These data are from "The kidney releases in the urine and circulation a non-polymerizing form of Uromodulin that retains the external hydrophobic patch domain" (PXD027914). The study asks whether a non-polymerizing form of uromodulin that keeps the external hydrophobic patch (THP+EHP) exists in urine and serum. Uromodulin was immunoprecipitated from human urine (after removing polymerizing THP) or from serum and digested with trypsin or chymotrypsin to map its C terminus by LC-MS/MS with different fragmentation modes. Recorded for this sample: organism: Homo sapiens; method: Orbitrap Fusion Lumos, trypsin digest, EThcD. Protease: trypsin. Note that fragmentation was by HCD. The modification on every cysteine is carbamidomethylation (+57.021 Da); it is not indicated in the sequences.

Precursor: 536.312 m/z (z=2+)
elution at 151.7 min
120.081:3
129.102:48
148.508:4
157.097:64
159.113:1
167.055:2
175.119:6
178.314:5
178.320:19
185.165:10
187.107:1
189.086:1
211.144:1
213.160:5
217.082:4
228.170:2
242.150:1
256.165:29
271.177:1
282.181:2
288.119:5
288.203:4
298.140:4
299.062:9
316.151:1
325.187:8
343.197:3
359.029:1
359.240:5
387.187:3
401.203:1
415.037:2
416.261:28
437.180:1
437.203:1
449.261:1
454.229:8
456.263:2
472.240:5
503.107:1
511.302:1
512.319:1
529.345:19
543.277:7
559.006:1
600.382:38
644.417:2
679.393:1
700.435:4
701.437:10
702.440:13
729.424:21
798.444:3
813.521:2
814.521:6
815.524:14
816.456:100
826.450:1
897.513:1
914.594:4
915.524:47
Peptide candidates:
- (carb)-IVSEALGALR [90%]
Formula: C46H82N14O15; Monoisotopic mass: 1070.6084 Da; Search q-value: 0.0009; Neutral mass: 1070.609 Da
Labelled peaks:
129.102 → a1
157.097 → b1
159.113 → int VS-CO
175.119 → y1
187.107 → int VS
189.086 → int SE-CO
217.082 → int SE
228.170 → a2
242.150 → int ALG
256.165 → b2
271.177 → y2-NH3
288.119 → int SEA
288.203 → y2
298.140 → int VSE-H2O
316.151 → int VSE
325.187 → b3-H2O
343.197 → b3
359.240 → y3
387.187 → int VSEA
401.203 → int SEAL
416.261 → y4
449.261 → y9-H2O^2
454.229 → b4-H2O
472.240 → b4
512.319 → y5-NH3
529.345 → y5
543.277 → b5
600.382 → y6
729.424 → y7
798.444 → y8-H2O
816.456 → y8
915.524 → y9